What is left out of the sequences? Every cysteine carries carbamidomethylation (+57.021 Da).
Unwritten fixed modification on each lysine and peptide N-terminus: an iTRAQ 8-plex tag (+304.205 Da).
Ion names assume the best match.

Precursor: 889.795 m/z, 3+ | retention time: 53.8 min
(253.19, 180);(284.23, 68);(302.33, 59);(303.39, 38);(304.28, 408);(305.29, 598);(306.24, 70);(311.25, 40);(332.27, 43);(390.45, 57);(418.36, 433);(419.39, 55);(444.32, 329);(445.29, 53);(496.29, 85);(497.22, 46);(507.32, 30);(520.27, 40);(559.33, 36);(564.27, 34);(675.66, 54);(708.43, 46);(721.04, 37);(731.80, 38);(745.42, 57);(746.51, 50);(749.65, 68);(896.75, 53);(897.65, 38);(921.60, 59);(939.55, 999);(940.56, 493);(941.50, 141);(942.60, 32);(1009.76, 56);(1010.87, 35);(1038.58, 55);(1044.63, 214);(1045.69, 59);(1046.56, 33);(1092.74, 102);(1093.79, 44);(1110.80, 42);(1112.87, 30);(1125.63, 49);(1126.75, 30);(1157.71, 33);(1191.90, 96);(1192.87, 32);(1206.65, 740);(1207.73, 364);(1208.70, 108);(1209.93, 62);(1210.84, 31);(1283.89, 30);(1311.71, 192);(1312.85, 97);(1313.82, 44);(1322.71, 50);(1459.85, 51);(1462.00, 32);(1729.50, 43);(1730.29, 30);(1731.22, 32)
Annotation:
y9 939.55
y12 1206.65
y9+i 940.56
b1 418.36
y12+i 1207.73
y4 444.32
b7-H2O 1092.74
b8-H2O 1191.90
b4 749.65
y9-H2O 921.60
y7 745.42
a1 390.45
b6 1009.76
b1+i 419.39
y10 1038.58
y4+i 445.29
b5 896.75
y21²⁺ 1125.63
b7-H2O+i 1093.79
b7 1110.80
b5+i 897.65
y14-H2O²⁺ 721.04
y5 559.33
b6+i 1010.87
b10 1462.00
b8-H2O+i 1192.87
b18²⁺ 1112.87
What it could be:
1. IPAYFITVHDPAVPPGEDPDGR 99%
Elemental formula: C115[13C]7H183N30[15N]O36; Calculated mass: 2666.3647 Da; Intensity explained: 58%; Bonds covered: 11 of 21; Observed mass: 2666.363 Da; Stretches of unproven order: P2-Y4, V8-D10, P11-A12, G16-E17, P19-R22

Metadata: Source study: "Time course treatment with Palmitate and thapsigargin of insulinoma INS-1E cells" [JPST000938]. Taxon: Rattus rattus. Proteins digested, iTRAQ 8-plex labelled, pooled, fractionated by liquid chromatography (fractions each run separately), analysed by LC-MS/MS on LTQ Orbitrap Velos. Sample conditions: material: INS-1E insulinoma cells; strain: INS-1E. Protein digestion was performed with trypsin. Spectra from LTQ Orbitrap Velos, fragmentation method CID. Fragment masses are of low resolution, good to about 0.5 m/z.